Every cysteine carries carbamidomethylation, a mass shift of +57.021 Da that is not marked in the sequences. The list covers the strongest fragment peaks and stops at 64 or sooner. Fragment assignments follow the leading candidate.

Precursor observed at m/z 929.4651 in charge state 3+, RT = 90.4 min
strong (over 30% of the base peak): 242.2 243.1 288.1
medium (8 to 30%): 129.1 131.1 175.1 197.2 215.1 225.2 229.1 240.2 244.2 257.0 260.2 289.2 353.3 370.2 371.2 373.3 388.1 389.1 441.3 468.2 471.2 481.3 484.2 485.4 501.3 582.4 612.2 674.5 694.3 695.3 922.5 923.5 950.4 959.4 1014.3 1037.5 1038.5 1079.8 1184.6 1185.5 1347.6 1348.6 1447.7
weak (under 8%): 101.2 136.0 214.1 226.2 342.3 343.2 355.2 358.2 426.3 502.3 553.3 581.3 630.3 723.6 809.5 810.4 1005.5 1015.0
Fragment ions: Y immonium (136.0), y(1) (175.1), a(2) (214.1), b(2)-NH3 (225.2), b(2) (242.2), y(2) (288.1), b(3)-H2O (355.2), b(3) (373.3), b(4)-NH3 (484.2), b(4) (501.3), b(5)-NH3 (612.2), y(10) 2+ (674.5), y(5) (694.3), y(6) (809.5), y(7) (922.5), precursor-H2O 3+ (923.5), y(15)-NH3 2+ or y(15)-H2O 2+ (950.4), y(15) 2+ (959.4), y(8) (1037.5), y(17) 2+ (1079.8), y(9) (1184.6), y(9) 13C (1185.5), y(10) (1347.6)
Leading candidate: LQMQQLQQNN(deam)IVYFDLDKYDIR, 20% or LQMQQLQQN(deam)NIVYFDLDKYDIR, 15% or LQMQQ(deam)LQQNNIVYFDLDKYDIR, 15% or LQMQ(deam)QLQQNNIVYFDLDKYDIR, 15% or another sequence or form, 35%
The doubt is over which residue is modified.
Precursor neutral mass: 2785.373 Da

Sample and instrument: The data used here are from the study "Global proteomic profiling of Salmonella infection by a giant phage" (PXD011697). Conditions of this sample: organism: Salmonella enterica serovar Typhimurium; material: cells; medium: M9CA medium with glucose. Enzyme: trypsin. The instrument used was Orbitrap Fusion Lumos. Fragment m/z values are accurate only to about 0.5.